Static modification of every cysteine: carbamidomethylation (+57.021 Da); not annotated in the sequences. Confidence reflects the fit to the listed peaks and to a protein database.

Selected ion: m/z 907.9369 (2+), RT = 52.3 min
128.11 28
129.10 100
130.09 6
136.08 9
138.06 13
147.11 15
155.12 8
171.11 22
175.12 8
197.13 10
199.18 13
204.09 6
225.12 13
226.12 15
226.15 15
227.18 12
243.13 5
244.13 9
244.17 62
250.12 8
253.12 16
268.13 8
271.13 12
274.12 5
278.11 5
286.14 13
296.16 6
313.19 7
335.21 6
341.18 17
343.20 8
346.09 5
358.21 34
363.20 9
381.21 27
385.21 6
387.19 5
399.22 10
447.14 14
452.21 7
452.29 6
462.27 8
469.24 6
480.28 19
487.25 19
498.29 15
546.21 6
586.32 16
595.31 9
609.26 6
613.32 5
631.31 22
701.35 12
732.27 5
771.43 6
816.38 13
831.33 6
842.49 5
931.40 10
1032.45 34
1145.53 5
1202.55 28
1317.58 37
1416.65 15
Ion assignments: 128.11 [a1]; 129.10 [y1-H2O]; 130.09 [y1-NH3]; 147.11 [y1]; 171.11 [internal GI]; 226.15 [y2-H2O]; 243.13 [a2]; 244.13 [internal DK]; 244.17 [y2]; 253.12 [b2-H2O]; 271.13 [b2]; 286.14 [internal DGI]; 341.18 [y3-NH3]; 343.20 [internal DKV]; 346.09 [internal DDD]; 358.21 [y3]; 381.21 [b3-H2O]; 385.21 [internal VDGI]; 387.19 [internal DGIT]; 399.22 [b3]; 447.14 [internal TDDD]; 469.24 [y4-H2O]; 480.28 [b4-H2O]; 487.25 [y4]; 498.29 [b4]; 586.32 [y5]; 595.31 [b5-H2O]; 613.32 [b5]; 701.35 [y6]; 816.38 [y7]; 931.40 [y8]; 1032.45 [y9]; 1145.53 [y10]; 1202.55 [y11]; 1317.58 [y12]; 1416.65 [y13]
Possible sequences: {"(+42.01)-IDKVDGITDDDVENPK": "fairly high, 90%"}
PTMs: acetylation on the N-terminus; Molecular formula: C76H123N19O32; Calculated mass: 1813.8582 Da; Explained intensity: 74%; Cleavages seen: 14 of 15; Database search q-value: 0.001; Protein's organism: Treponema denticola; Neutral mass: 1813.859 Da; Residues the ladder does not order: I1-D2

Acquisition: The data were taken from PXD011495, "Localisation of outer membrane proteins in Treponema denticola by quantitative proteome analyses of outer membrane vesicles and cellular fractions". The sample under study is from Treponema denticola ATCC 35405. Recorded for this sample: strain: ATCC 35405. The proteins were cleaved with trypsin. The measurements used Q Exactive as the mass spectrometer and HCD for fragmentation.